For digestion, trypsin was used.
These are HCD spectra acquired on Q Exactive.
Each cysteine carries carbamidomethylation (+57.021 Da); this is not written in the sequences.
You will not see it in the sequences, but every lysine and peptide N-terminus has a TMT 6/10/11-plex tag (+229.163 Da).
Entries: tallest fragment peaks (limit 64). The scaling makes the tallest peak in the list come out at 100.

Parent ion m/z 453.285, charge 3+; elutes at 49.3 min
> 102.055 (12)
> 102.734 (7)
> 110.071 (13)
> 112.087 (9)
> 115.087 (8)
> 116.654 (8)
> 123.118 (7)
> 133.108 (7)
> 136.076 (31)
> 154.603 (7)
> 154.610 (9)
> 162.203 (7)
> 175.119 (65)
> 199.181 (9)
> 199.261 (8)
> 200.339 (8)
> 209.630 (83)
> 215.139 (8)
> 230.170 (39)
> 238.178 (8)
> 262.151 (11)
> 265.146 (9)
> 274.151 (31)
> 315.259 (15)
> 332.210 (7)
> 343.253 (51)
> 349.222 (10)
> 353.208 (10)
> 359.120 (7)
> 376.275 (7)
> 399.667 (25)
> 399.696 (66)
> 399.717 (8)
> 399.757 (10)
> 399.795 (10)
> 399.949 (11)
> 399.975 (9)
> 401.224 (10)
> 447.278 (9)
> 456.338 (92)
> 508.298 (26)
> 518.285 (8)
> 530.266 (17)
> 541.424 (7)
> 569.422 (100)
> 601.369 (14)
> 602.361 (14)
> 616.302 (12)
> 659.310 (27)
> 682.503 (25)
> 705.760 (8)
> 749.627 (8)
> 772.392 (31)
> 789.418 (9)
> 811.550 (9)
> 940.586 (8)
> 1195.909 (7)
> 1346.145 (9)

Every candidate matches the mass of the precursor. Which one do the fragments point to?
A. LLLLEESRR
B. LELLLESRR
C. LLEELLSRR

The answer is LLLLEESRR, option A. The matched b and y ions number 11 for A, 7 for B and 6 for C.

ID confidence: almost certain, 99%
Ion assignments: immonium E (102.055), immonium R-NH3 (112.087), y1 (175.119), y3^2+ (209.630), tag ion (230.170), y4-H2O^2+ (265.146), y4^2+ (274.151), a1 (315.259), b1 (343.253), y3-NH3 (401.224), precursor-H2O^3+ (447.278), b2 (456.338), y8^2+ (508.298), y4-NH3 (530.266), a3 (541.424), b3 (569.422), y5-NH3 (659.310), b4 (682.503), y6-NH3 (772.392), y6 (789.418), b5 (811.550), b6 (940.586)